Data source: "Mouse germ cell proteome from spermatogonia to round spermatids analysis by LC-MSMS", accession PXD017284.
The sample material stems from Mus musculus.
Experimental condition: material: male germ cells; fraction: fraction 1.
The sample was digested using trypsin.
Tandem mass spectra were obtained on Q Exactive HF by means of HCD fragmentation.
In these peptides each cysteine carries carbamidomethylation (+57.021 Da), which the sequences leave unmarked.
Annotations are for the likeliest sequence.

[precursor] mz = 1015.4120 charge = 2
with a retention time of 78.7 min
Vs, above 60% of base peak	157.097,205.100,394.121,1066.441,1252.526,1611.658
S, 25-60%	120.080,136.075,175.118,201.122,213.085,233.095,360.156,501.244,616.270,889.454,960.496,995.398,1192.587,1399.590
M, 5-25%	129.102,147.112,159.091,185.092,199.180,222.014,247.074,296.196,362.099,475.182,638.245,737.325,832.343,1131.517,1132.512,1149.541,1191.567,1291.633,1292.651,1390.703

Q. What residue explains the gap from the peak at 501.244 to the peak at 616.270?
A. Here the gap is 115.026, a match for aspartate (D) with its residue mass of 115.027.

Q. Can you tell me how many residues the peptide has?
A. The peptide is 16 residues long.

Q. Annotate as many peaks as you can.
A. 175.118 -> y1, 501.244 -> y3, 616.270 -> y4, 832.343 -> y6, 995.398 -> y7, 1066.441 -> y8, 1252.526 -> y9, 1399.590 -> y10, 1611.658 -> y12, 233.095 -> b2, 205.100 -> a2, 185.092 -> internal DP-CO, 213.085 -> internal DP, 360.156 -> internal PDF, 394.121 -> internal DDY, 475.182 -> internal DPDF, 120.080 -> imm(F), 136.075 -> imm(Y), 159.091 -> imm(W)

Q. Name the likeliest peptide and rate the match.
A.
1. TMADPDFWAYTDDYYR, probability 99%

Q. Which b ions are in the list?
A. b2.

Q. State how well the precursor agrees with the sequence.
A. The theoretical m/z is 1015.4173, which gives an error of -5.2 ppm.

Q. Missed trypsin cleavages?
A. None were missed.

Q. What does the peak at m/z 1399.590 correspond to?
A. The ion at m/z 1399.590 is y10, corresponding to the last 10 residues (FWAYTDDYYR), charge 1+.